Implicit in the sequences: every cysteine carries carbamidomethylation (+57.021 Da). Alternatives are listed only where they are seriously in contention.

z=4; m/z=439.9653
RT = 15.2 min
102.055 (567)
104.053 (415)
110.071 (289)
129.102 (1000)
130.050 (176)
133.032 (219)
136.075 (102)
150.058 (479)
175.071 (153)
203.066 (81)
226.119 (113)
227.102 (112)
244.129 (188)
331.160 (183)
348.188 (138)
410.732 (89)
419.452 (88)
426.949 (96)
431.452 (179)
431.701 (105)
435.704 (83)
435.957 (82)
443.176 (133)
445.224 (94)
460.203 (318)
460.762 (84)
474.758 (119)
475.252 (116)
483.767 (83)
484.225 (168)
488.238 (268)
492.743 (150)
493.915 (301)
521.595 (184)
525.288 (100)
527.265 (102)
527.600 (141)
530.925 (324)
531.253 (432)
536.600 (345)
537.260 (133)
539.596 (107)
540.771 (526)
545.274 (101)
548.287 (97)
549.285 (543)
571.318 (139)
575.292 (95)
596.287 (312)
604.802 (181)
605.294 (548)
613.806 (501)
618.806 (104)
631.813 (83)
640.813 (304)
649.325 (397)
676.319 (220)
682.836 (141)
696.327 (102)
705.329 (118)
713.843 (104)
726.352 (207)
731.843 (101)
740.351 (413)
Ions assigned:
102.055: E immonium
104.053: M immonium
110.071: H immonium
150.058: y1
175.071: internal DS-CO
203.066: internal DS
226.119: b2-H2O
227.102: b2-NH3
244.129: b2
331.160: b3
435.704: precursor-NH3++++
435.957: precursor-NH3++++ M+1
443.176: b4-NH3
460.203: b4
484.225: y7-NH3++
492.743: y7++
493.915: b12+++
536.600: b13+++
540.771: y8-NH3++
549.285: y8++
604.802: y9-H2O++
605.294: y9-NH3++
613.806: y9++
640.813: y10-NH3++
649.325: y10++
705.329: y11-NH3++
713.843: y11++
Sequence: KDSEAELQRRHEQM
Confidence: 99%
Elemental formula: C70H117N25O26S
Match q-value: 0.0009
Organism: Homo sapiens
Termini: one end was not made by the enzyme

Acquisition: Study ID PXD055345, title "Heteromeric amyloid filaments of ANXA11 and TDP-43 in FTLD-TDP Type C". The sample was prepared from Homo sapiens. Experimental condition: material: prefrontal cortex, sarkosyl-insoluble filament extract; clinical group: FTLD-TDP type C; extract: sarkosyl-insoluble, chymotrypsin digest; fraction: 3. Digestion was done with chymotrypsin. Instrument and fragmentation method: Q Exactive Plus, HCD.